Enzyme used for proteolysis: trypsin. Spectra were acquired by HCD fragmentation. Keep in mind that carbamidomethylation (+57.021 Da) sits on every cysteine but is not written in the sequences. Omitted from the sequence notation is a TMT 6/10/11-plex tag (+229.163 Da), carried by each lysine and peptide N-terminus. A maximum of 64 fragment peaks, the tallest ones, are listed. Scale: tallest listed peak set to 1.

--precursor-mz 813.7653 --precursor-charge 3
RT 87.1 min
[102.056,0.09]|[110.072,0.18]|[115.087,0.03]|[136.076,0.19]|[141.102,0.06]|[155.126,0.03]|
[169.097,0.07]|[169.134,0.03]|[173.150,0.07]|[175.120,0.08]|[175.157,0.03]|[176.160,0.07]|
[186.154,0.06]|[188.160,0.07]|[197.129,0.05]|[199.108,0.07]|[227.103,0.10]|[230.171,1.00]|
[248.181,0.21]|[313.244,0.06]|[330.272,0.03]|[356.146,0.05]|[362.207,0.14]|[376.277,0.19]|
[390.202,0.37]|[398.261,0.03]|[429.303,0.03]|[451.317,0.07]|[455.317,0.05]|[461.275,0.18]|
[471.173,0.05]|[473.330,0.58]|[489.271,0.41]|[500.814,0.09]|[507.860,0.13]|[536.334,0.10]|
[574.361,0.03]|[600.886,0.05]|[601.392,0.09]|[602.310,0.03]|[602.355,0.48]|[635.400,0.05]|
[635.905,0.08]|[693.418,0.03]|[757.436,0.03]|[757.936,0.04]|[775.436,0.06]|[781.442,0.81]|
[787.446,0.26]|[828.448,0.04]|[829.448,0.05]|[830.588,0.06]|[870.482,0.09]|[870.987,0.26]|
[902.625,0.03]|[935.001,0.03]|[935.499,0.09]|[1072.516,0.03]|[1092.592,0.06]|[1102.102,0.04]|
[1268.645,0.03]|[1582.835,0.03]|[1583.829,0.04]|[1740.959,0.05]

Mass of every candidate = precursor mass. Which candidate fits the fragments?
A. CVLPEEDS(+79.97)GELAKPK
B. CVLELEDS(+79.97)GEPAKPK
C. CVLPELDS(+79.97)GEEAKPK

Choose A, CVLPEEDS(+79.97)GELAKPK. The matched b and y ions number 11 for A, 7 for B and 8 for C.

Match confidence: almost certain, 99%
Fragment matches:
E immonium 102.056
cleaved tag 230.171
int(PEE) 356.146
a1 362.207
y1 376.277
b1 390.202
y4²⁺ 451.317
y2-H2O 455.317
a2 461.275
int(PEED) 471.173
y2 473.330
b2 489.271
y5²⁺ 507.860
a3 574.361
y7²⁺ 600.886
b3 602.355
y8-H3PO4²⁺ 635.400
y10-H3PO4²⁺ 757.436
y10-H3PO4²⁺+i 757.936
b5 828.448
y3 830.588
y12-H3PO4²⁺ 870.482
b13-H3PO4²⁺ 935.001
b7 1072.516